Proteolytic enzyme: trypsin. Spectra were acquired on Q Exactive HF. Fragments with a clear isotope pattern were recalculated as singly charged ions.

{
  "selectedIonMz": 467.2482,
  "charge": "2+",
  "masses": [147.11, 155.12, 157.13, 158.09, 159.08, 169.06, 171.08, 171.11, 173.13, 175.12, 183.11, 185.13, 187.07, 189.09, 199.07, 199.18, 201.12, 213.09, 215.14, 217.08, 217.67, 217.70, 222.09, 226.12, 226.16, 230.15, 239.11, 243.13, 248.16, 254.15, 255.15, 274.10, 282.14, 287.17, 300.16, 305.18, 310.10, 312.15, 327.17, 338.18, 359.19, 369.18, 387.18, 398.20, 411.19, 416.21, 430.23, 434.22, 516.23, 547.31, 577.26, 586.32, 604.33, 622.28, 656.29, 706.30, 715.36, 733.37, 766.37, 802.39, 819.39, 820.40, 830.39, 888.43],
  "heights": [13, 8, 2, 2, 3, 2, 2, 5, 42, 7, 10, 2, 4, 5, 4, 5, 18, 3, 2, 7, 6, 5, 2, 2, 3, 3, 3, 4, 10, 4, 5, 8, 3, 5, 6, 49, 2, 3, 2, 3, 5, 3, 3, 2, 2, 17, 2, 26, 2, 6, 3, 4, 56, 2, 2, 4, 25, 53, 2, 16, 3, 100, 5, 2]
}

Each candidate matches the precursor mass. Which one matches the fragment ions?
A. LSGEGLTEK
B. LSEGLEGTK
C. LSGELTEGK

B = LSEGLEGTK. How many b and y ions match? 6 for A, 10 for B and 7 for C.

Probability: 0.99
Fragment assignments: 147.11 y1, 248.16 y2, 305.18 y3, 434.22 y4, 547.31 y5, 604.33 y6, 733.37 y7, 820.40 y8, 201.12 b2, 387.18 b4, 230.15 y2-H2O, 287.17 y3-H2O, 416.21 y4-H2O, 586.32 y6-H2O, 715.36 y7-H2O, 802.39 y8-H2O, 183.11 b2-H2O, 312.15 b3-H2O, 369.18 b4-H2O, 173.13 a2, 359.19 a4, 159.08 internal GT, 169.06 internal EG-H2O, 171.11 internal GL, 187.07 internal EG, 189.09 internal SE-CO, 199.07 internal SE-H2O, 215.14 internal LE-CO, 217.08 internal SE, 243.13 internal LE, 274.10 internal SEG, 282.14 internal EGL-H2O, 300.16 internal EGL